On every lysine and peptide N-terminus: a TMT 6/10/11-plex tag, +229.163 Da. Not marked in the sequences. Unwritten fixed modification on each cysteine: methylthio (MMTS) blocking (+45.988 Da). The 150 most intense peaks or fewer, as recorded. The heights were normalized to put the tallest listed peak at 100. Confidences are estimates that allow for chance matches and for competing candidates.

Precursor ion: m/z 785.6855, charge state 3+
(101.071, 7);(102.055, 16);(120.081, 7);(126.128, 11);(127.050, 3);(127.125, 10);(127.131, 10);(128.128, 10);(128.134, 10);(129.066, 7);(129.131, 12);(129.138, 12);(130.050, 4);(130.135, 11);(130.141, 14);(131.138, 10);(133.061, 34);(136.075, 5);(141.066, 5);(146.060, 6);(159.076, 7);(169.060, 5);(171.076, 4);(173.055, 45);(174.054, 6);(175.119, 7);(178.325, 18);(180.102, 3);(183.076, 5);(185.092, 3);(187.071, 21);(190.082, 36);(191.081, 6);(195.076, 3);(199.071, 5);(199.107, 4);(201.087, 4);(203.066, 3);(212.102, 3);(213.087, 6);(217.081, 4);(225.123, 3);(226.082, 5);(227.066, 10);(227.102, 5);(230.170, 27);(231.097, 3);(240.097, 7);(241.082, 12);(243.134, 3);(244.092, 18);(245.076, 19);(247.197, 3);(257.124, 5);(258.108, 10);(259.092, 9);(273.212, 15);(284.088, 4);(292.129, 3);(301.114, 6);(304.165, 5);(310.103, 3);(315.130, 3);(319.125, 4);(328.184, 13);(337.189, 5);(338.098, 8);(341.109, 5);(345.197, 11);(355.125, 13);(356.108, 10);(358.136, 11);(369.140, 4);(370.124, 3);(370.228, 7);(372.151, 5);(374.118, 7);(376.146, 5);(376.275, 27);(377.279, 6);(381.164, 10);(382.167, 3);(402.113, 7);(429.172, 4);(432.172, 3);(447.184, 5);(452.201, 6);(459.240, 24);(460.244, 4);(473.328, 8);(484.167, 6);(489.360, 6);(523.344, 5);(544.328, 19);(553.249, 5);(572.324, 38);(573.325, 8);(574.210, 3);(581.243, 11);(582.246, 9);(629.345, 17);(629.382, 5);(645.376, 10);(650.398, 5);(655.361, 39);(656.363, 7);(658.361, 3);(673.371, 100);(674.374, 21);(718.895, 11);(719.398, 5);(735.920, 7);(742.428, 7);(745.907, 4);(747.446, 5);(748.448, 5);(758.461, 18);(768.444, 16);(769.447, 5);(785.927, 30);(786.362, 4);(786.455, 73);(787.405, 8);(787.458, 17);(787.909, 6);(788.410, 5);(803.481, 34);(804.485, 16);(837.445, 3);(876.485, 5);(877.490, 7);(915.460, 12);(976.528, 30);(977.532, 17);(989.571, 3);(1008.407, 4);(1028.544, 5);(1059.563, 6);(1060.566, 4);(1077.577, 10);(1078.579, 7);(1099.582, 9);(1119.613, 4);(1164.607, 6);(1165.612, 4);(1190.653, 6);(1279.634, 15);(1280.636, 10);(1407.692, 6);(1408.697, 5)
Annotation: [(133.061, "y1"), (190.082, "y2"), (319.125, "y3"), (376.146, "y4"), (447.184, "y5"), (345.197, "b1"), (459.240, "b2"), (572.324, "b3"), (673.371, "b4"), (976.528, "b6"), (1077.577, "b7"), (1164.607, "b8"), (1279.634, "b9"), (1407.692, "b10"), (173.055, "y2-NH3"), (301.114, "y3-H2O"), (358.136, "y4-H2O"), (429.172, "y5-H2O"), (655.361, "b4-H2O"), (768.444, "b5-H2O"), (1059.563, "b7-H2O"), (544.328, "a3"), (645.376, "a4"), (129.066, "int AG"), (159.076, "int GE-CO"), (169.060, "int GE-H2O"), (183.076, "int EA-H2O"), (187.071, "int GE"), (201.087, "int EA"), (203.066, "int SD"), (217.081, "int DE-CO"), (227.066, "int DE-H2O"), (231.097, "int EE-CO"), (240.097, "int EAG-H2O"), (241.082, "int EE-H2O"), (244.092, "int DQ"), (245.076, "int DE"), (257.124, "int QQ"), (258.108, "int EAG"), (259.092, "int EE"), (292.129, "int W(kyn)T"), (304.165, "int LW(kyn)"), (315.130, "int AGEG"), (356.108, "int DEE-H2O"), (372.151, "int DQQ"), (374.118, "int DEE"), (432.172, "int TSDQ"), (101.071, "Imm-Q"), (102.055, "Imm-E"), (230.170, "whole tag"), (126.128, "tag reporter"), (127.125, "tag reporter"), (127.131, "tag reporter"), (128.128, "tag reporter"), (128.134, "tag reporter"), (129.131, "tag reporter"), (129.138, "tag reporter"), (130.135, "tag reporter"), (130.141, "tag reporter"), (131.138, "tag reporter"), (460.244, "b2 13C"), (573.325, "b3 13C"), (656.363, "b4-H2O 13C"), (674.374, "b4 13C"), (769.447, "b5-H2O 13C"), (977.532, "b6 13C"), (1060.566, "b7-H2O 13C"), (1078.579, "b7 13C"), (1165.612, "b8 13C"), (1280.636, "b9 13C"), (1408.697, "b10 13C")]
Ranking:
  DNLTLW(kyn)TSDQQDEEAGEGN	fairly confident, 90%
Mods: oxidation to kynurenine on W6; Precursor mass error: -0.1 ppm; Cleavages seen: 14 of 18; Protein match: 14-3-3 protein eta (Ywhah, P68510); Position in protein: 228-246; Neutral mass: 2354.035 Da; Order not fixed by the main ion series: L5-W6, Q11-E14

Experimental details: Sample species: Mus musculus. Digested with trypsin. Instrument: Orbitrap Fusion Lumos.